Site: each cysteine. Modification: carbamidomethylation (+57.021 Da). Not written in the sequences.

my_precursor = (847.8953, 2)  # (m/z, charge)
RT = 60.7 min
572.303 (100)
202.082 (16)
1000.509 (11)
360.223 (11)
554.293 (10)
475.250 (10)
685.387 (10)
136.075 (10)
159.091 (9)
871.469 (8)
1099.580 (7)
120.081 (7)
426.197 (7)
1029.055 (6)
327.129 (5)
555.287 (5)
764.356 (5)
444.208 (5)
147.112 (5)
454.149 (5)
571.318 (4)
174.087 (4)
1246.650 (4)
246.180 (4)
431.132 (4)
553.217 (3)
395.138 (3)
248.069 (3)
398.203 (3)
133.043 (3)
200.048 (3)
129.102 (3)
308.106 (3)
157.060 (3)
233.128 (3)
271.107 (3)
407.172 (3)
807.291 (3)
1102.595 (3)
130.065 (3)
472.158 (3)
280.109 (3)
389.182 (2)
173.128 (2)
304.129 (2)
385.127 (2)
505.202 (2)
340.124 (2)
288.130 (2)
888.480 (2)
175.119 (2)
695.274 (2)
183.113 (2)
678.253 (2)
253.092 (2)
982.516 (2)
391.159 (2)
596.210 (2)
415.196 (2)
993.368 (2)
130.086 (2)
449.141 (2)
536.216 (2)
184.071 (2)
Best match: NSSCFVEWIPN[+0.9840]NVK (98%)
Formula: C75H111N19O24S | Bonds covered: 11 of 13 | Protein: Tubulin beta-1 chain (TUBB1, Q9H4B7) | Location: 337-350 | Neutral mass: 1693.776 Da
Marked peaks: 147.112 [y1]; 246.180 [y2]; 360.223 [y3]; 475.250 [y4]; 572.303 [y5]; 685.387 [y6]; 871.469 [y7]; 1000.509 [y8]; 1099.580 [y9]; 1246.650 [y10]; 202.082 [b2]; 449.141 [b4]; 596.210 [b5]; 695.274 [b6]; 129.102 [y1-H2O]; 130.086 [y1-NH3]; 184.071 [b2-H2O]; 271.107 [b3-H2O]; 431.132 [b4-H2O]; 678.253 [b6-NH3]; 807.291 [b7-NH3]; 993.368 [b8-NH3]; 174.087 [a2]; 248.069 [int SC]; 280.109 [int CF-CO]; 308.106 [int CF]; 327.129 [int PN[+0.9840]N]; 395.138 [int SCF]; 407.172 [int CFV]; 415.196 [int VEW]; 426.197 [int PN[+0.9840]NV]; 536.216 [int CFVE]; 120.081 [imm F]; 133.043 [imm C(cam)]; 159.091 [imm W]

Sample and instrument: This sample is of Homo sapiens origin. Digestion of the proteins employed trypsin. For these spectra the fragmentation method was HCD.